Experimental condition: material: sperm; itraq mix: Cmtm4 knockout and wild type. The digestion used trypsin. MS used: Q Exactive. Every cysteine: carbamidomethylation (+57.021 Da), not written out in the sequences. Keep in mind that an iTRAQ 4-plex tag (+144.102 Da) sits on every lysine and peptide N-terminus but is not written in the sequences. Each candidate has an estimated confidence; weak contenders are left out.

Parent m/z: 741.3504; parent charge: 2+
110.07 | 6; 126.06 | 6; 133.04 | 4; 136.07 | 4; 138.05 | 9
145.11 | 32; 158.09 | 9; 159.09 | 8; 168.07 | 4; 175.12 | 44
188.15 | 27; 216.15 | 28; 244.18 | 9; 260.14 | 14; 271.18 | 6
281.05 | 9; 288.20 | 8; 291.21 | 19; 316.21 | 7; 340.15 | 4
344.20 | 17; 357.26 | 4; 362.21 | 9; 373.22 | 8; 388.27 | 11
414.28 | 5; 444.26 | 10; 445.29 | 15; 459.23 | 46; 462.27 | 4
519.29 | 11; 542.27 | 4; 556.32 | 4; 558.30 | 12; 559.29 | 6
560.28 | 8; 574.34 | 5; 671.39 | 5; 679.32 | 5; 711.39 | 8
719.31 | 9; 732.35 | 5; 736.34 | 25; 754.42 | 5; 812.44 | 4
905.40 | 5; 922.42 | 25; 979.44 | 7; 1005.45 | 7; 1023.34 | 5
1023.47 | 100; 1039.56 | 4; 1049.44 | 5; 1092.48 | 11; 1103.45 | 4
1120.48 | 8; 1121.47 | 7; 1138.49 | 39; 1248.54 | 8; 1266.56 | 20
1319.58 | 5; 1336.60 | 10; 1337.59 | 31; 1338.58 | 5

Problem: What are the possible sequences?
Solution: AQN(deam)TWGCGSSLR (high)

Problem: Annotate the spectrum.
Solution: 175.12 y1, 288.20 y2, 462.27 y4, 519.29 y5, 679.32 y6, 736.34 y7, 922.42 y8, 1023.47 y9, 1138.49 y10, 1266.56 y11, 216.15 b1, 344.20 b2, 459.23 b3, 560.28 b4, 158.09 y1-NH3, 271.18 y2-NH3, 444.26 y4-H2O, 719.31 y7-NH3, 905.40 y8-NH3, 1005.45 y9-H2O, 1120.48 y10-H2O, 1121.47 y10-NH3, 1248.54 y11-H2O, 542.27 b4-H2O, 188.15 a1, 316.21 a2, 732.35 prec-H2O 2+, 133.04 immonium C(cam), 159.09 immonium W, 145.11 tag ion

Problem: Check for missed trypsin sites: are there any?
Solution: No.

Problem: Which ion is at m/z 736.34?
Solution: Peak at m/z 736.34, assigned y7: the last 7 residues (GCGSSLR), charge 1+.